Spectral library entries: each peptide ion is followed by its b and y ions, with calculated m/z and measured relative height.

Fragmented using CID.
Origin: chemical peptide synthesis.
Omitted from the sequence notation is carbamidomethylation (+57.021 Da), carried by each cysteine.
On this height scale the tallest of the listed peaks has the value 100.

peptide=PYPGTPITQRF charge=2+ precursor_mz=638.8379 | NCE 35
261.1234 [7] (b2)
508.7798 [100] (y9^2)
516.2453 [4] (b5)
551.2936 [2] (y4)
556.2984 [5] (b10^2)
590.3115 [5] (y10^2)
761.4304 [11] (y6)
862.4781 [1] (y7)
919.4996 [2] (y8)
1016.5524 [24] (y9)

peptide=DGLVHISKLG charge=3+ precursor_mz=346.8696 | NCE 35
173.0557 [4] (b2)
189.1234 [2] (y2)
259.1708 [3] (y5^2)
261.6372 [4] (b5^2)
286.1397 [2] (b3)
317.2183 [1] (y3)
318.1792 [3] (b6^2)
327.7003 [24] (y6^2)
377.2345 [100] (y7^2)
385.2082 [1] (b4)
404.2504 [5] (y4)
433.7766 [33] (y8^2)
462.2873 [37] (y9^2)
517.3344 [8] (y5)
522.2671 [2] (b5)

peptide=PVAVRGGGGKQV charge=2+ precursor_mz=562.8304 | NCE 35
197.1284 [13] (b2)
246.1448 [3] (y2)
268.1656 [6] (b3)
367.2340 [8] (b4)
374.2398 [5] (y3)
376.2141 [6] (b9^2)
429.2512 [10] (y9^2)
431.2613 [3] (y4)
440.2616 [26] (b10^2)
464.7698 [29] (y10^2)
504.2909 [100] (b11^2)
514.3040 [34] (y11^2)
523.3351 [24] (b5)
545.3042 [82] (y6)
580.3566 [18] (b6)
602.3256 [6] (y7)
637.3780 [11] (b7)
694.3995 [2] (b8)
751.4210 [16] (b9)
758.4268 [6] (y8)
857.4952 [10] (y9)
879.5159 [92] (b10)
928.5323 [26] (y10)